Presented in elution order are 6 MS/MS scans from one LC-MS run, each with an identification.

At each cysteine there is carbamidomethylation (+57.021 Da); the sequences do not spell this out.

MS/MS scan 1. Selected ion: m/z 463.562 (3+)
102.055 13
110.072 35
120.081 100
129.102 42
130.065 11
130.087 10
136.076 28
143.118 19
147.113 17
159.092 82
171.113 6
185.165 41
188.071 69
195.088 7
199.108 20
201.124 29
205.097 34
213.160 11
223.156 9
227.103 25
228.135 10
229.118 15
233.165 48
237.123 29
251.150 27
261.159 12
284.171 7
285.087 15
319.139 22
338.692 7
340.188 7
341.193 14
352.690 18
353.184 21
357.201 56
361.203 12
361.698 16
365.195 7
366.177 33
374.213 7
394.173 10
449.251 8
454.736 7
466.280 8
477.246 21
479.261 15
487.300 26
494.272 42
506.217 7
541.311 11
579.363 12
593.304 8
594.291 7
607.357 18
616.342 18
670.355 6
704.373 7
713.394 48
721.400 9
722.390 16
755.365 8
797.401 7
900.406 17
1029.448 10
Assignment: FIVEDDESLGHK [98%]
Mods: none
Backbone bonds with an ion: 8 of 11
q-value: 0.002
Source protein: DNA-directed RNA polymerase II subunit RPB2 (RPB2, P08518)
Observed mass: 1387.664 Da
Peaks accounted for:
147.113 y1
284.171 y2
341.193 y3
541.311 y5
670.355 y6
900.406 y8
1029.448 y9
261.159 b2
129.102 y1-H2O
130.087 y1-NH3
506.217 y9-H2O²⁺
233.165 a2
102.055 immonium E
110.072 immonium H
120.081 immonium F

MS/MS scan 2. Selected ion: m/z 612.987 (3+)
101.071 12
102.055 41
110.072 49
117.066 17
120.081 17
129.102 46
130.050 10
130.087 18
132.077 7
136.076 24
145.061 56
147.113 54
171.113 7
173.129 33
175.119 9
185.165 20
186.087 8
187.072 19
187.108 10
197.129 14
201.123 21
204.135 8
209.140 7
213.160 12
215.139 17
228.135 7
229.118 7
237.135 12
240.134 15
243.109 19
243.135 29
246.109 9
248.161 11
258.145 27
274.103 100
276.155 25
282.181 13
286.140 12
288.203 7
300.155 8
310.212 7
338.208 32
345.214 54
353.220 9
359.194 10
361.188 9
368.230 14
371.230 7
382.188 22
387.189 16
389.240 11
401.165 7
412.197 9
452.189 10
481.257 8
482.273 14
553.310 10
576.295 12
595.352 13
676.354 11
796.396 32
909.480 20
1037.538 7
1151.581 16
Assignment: SGEIVSINQINEAHPTK [99%]
Mods: none
Backbone bonds with an ion: 13 of 16
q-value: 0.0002
Source protein: Large ribosomal subunit protein eL20A (RPL20A, P0CX23)
Observed mass: 1835.939 Da
Peaks accounted for:
147.113 y1
248.161 y2
345.214 y3
482.273 y4
553.310 y5
796.396 y7
909.480 y8
1037.538 y9
1151.581 y10
576.295 y10²⁺
676.354 y12²⁺
145.061 b2
274.103 b3
387.189 b4
129.102 y1-H2O
130.087 y1-NH3
117.066 a2
246.109 a3
359.194 a4
173.129 int SI-CO
185.165 int IV-CO
187.072 int GE
187.108 int VS
201.123 int SI
213.160 int IV
215.139 int EI-CO
228.135 int IN
243.109 int NQ
243.135 int EI
300.155 int GEI
452.189 int NEAH
101.071 immonium Q
102.055 immonium E
110.072 immonium H

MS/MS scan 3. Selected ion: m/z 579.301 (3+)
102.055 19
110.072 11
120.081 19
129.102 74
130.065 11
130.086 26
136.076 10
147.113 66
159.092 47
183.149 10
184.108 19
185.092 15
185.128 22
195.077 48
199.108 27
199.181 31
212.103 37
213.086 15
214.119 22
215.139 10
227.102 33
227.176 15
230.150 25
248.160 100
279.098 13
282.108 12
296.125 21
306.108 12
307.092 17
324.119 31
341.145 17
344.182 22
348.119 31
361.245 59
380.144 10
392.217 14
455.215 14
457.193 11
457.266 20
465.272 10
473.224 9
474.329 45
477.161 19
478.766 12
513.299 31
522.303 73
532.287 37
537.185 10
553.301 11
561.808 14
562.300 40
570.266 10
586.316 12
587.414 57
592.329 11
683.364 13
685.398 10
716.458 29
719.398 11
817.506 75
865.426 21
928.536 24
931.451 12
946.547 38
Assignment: TKLDQVWGSETVASSK [90%]
Mods: none
Backbone bonds with an ion: 6 of 15
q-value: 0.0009
Observed mass: 1734.881 Da
Peaks accounted for:
147.113 y1
392.217 y4
592.329 y6
865.426 y9
230.150 b2
586.316 b5
129.102 y1-H2O
130.086 y1-NH3
102.055 immonium E
159.092 immonium W

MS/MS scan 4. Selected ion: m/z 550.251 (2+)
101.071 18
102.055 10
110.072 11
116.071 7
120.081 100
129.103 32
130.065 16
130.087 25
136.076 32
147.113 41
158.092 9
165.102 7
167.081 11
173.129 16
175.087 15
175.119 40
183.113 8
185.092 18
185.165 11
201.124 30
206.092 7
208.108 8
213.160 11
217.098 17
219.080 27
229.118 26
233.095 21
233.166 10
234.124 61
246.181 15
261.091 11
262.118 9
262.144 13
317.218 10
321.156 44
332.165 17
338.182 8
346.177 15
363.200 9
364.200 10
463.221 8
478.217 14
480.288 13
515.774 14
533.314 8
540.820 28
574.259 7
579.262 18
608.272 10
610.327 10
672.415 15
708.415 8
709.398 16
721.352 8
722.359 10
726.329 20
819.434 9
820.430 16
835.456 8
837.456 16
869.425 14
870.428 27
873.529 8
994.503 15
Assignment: EMIFTTDDK [99%]
Mods: none
Backbone bonds with an ion: 6 of 8
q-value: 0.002
Source protein: Pyruvate kinase 1 (CDC19, P00549)
Observed mass: 1098.487 Da
Peaks accounted for:
147.113 y1
262.144 y2
478.217 y4
579.262 y5
726.329 y6
261.091 b2
129.103 y1-H2O
130.087 y1-NH3
102.055 a1
233.095 a2
346.177 a3
120.081 immonium F

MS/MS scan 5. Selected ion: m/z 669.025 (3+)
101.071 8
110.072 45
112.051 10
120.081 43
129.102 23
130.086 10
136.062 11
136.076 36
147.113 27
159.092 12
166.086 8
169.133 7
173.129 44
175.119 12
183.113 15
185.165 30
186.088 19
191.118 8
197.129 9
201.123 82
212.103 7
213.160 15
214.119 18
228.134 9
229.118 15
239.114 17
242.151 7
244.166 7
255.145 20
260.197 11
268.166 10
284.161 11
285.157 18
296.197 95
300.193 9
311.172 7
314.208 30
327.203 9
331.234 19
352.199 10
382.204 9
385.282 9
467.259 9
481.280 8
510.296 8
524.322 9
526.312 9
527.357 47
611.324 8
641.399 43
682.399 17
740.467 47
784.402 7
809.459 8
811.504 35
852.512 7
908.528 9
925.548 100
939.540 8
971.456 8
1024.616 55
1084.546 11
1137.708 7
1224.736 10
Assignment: THILDFGPGGASGLGVLTHR [90%]
Mods: none
Backbone bonds with an ion: 8 of 19
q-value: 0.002
Source protein: Fatty acid synthase subunit beta (FAS1, P07149)
Observed mass: 2004.053 Da
Peaks accounted for:
175.119 y1
526.312 y4
682.399 y6
852.512 y8
939.540 y9
239.114 b2
352.199 b3
784.402 b7
255.145 y4-NH3²⁺
110.072 immonium H
120.081 immonium F

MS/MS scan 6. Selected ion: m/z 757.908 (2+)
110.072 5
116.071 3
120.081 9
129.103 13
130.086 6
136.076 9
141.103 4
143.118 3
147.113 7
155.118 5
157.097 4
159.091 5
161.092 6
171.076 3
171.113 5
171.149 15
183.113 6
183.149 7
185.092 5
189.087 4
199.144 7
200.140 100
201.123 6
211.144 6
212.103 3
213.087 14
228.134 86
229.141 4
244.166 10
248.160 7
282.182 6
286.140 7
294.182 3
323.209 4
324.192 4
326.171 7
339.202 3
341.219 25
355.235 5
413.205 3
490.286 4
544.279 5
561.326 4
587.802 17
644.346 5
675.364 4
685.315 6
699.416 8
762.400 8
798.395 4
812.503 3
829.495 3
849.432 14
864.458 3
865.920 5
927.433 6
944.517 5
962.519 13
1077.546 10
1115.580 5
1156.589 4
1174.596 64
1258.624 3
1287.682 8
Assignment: NILPDLSSNALETK [99%]
Mods: none
Backbone bonds with an ion: 11 of 13
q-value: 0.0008
Source protein: Nuclear segregation protein BFR1 (BFR1, P38934)
Observed mass: 1513.801 Da
Peaks accounted for:
147.113 y1
248.160 y2
490.286 y4
561.326 y5
675.364 y6
762.400 y7
849.432 y8
962.519 y9
1077.546 y10
1174.596 y11
587.802 y11²⁺
1287.682 y12
644.346 y12²⁺
228.134 b2
341.219 b3
129.103 y1-H2O
130.086 y1-NH3
1156.589 y11-H2O
323.209 b3-H2O
324.192 b3-NH3
200.140 a2
183.113 int LS-H2O
183.149 int LP-CO
185.092 int PD-CO
201.123 int LS
211.144 int LP
213.087 int PD
326.171 int LPD
413.205 int PDLS

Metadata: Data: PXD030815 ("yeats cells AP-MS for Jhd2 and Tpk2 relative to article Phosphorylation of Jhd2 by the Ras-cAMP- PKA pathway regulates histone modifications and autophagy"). The sample was sourced from Saccharomyces cerevisiae. The proteins had been digested by trypsin. Peptides were fragmented with HCD and the spectra were recorded on Q Exactive HF.